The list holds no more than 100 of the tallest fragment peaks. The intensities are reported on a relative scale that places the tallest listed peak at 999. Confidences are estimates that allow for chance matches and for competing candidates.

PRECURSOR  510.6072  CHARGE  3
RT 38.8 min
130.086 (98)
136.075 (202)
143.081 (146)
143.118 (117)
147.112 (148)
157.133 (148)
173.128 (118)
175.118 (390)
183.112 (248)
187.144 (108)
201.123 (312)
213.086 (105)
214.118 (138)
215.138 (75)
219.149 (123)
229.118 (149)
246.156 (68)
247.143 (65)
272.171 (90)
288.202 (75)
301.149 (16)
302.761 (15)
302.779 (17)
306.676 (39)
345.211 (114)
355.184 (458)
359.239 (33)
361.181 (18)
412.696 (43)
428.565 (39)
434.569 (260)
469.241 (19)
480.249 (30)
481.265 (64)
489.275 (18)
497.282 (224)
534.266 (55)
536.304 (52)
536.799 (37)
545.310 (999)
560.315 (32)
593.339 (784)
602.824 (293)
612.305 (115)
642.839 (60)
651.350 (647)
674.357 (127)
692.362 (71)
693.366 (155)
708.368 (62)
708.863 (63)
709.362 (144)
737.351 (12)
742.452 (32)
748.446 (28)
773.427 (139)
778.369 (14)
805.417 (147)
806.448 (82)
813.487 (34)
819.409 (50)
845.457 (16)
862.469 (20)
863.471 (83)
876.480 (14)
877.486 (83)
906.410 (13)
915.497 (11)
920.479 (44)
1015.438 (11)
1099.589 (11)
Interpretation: LN[Deamidated]PDKRPN[Deamidated]SFLAR (secure)
Elemental formula: C67H108N20O21
Monoisotopic mass: 1528.7998 Da
Error: -0.0 ppm
Bond coverage: 11 of 12
Measured neutral mass: 1528.800 Da
Assignments:
175.118,y1
201.123,a2
213.086,N[Deamidated]P internal
229.118,b2
246.156,y2
359.239,y3
434.569,y11^3
469.241,b8^2
481.265,y8^2
497.282,PDKR internal
536.304,y9-H2O^2
536.799,y9-NH3^2
545.310,y9^2
593.339,y5
602.824,y10^2
651.350,y11^2
708.368,y6
708.863,y12^2
709.362,PDKRPN[Deamidated] internal
805.417,y7

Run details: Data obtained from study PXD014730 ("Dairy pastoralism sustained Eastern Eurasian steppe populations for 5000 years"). Conditions of this sample: organism: Homo sapiens (ancient); material: dental calculus; extract: demineralized, SP3 protein extraction. The sample was digested using trypsin. Acquisition instrument: Q Exactive.